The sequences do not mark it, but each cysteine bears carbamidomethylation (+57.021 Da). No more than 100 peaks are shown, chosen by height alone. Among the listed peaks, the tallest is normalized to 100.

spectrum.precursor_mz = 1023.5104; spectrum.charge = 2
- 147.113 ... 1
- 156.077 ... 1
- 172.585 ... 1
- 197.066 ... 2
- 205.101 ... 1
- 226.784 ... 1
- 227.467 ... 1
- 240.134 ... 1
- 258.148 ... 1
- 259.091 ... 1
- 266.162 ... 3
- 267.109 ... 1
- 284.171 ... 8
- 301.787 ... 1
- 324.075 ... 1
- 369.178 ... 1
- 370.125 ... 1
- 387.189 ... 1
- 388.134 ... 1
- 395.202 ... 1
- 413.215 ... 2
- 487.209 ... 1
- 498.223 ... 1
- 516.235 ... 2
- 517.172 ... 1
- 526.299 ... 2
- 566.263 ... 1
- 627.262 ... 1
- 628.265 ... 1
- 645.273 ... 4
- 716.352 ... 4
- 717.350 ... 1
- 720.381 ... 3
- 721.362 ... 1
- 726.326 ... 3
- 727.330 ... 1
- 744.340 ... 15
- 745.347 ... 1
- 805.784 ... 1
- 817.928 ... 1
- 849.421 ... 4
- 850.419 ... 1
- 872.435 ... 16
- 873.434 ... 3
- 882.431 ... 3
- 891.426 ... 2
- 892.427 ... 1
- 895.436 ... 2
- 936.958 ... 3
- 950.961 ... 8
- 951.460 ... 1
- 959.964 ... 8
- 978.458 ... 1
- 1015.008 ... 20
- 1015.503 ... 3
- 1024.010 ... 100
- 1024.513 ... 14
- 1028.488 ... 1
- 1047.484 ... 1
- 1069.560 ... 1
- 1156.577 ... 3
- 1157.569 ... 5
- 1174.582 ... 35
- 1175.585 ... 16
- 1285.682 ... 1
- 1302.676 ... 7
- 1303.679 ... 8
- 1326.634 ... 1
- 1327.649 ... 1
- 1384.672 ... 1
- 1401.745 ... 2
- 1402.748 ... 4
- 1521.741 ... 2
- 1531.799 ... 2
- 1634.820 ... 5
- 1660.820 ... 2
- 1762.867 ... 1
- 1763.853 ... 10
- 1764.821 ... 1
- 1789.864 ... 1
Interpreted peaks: 147.113 is y1 +K, 284.171 is y2 +H, 413.215 is y3 +E, 526.299 is y4 +L, 720.381 is y6 +GH, 849.421 is y7 +E, 978.458 is y8 +E, 1174.582 is y10 +PV, 1302.676 is y11 +K, 1401.745 is y12 +V, 258.148 is b2 +KE, 387.189 is b3 +E, 516.235 is b4 +E, 645.273 is b5 +E, 744.340 is b6 +V, 872.435 is b7 +K, 1326.634 is b11, 1762.867 is b15, 266.162 is y2-H2O, 395.202 is y3-H2O, 1156.577 is y10-H2O, 1157.569 is y10-NH3, 950.961 is y16-NH3^2, 240.134 is b2-H2O, 369.178 is b3-H2O, 498.223 is b4-H2O, 627.262 is b5-H2O, 726.326 is b6-H2O, 1015.008 is precursor-NH3^2, 259.091 is internal EE, 267.109 is internal EH, 370.125 is internal EEE-H2O, 388.134 is internal EEE, 628.265 is b5-H2O 13C, 727.330 is b6-H2O 13C, 745.347 is b6 13C, 850.419 is y7 13C, 873.434 is b7 13C, 951.460 is y16-NH3^2 13C, 1015.503 is precursor-NH3^2 13C, 1175.585 is y10 13C, 1303.679 is y11 13C, 1327.649 is b11 13C, 1402.748 is y12 13C
Best candidate: KEEEEVKPVEEGHLEHK (confidence 99%)
Formula: C88H140N24O32; Theoretical neutral mass: 2045.0065 Da; Bond coverage: 13 of 16; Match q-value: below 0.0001; From protein: PH domain-containing protein (SMACR_00211, A0A8S9A1B3); Species: Sordaria macrospora; Neutral mass: 2045.006 Da

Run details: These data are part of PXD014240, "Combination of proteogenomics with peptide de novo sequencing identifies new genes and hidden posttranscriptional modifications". The sample derives from Sordaria macrospora. Sample conditions: strain: R19027 (wild type); genotype: wild type; genome: PRJNA391581; material: mycelium; time: 7 days; medium: BMM liquid medium; method: trypsin digestion, pH 8. Peptides were generated by digestion with trypsin.